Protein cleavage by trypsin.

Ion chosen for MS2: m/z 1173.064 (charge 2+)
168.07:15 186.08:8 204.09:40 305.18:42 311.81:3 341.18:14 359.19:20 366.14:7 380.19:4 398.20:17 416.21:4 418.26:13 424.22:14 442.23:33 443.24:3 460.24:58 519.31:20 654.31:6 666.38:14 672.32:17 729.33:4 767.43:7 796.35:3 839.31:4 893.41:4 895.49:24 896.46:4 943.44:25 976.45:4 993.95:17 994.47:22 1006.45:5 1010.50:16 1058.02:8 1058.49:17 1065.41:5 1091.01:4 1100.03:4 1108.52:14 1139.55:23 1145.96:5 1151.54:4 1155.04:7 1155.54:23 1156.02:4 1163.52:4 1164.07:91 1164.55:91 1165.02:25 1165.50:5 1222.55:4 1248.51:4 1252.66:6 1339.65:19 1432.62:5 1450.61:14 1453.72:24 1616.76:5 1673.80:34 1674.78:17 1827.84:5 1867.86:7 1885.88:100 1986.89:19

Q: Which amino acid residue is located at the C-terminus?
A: The residue is lysine (K).

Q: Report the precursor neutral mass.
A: Take the m/z, subtract 1.00728, multiply what remains by 2, and you get 2344.113 Da.

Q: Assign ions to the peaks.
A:
- y3, 305.18
- y4, 418.26
- y5, 519.31
- y6, 666.38
- y7, 767.43
- y8, 895.49
- y9, 1010.50
- y10, 1139.55
- y11, 1252.66
- y12, 1339.65
- y13, 1453.72
- y14, 1616.76
- y15, 1673.80
- y17, 1885.88
- y17(2+), 943.44
- y18, 1986.89
- y18(2+), 993.95
- y19(2+), 1058.02
- y20(2+), 1108.52
- b3, 359.19
- b4, 460.24
- b6, 672.32
- b7, 729.33
- b9, 1006.45
- b13, 1450.61
- y17-H2O, 1867.86
- y20-NH3(2+), 1100.03
- b3-H2O, 341.18
- b4-H2O, 442.23
- b6-H2O, 654.31
- b13-H2O, 1432.62
- b20-H2O(2+), 1091.01
- prec-H2O(2+), 1164.07
- prec-NH3(2+), 1164.55

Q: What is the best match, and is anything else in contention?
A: {"ETKTPDGYNSIEDQTFTISAK": "99%"}

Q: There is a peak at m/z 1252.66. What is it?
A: m/z 1252.66 corresponds to y11, i.e. the last 11 residues (IEDQTFTISAK), charge 1+.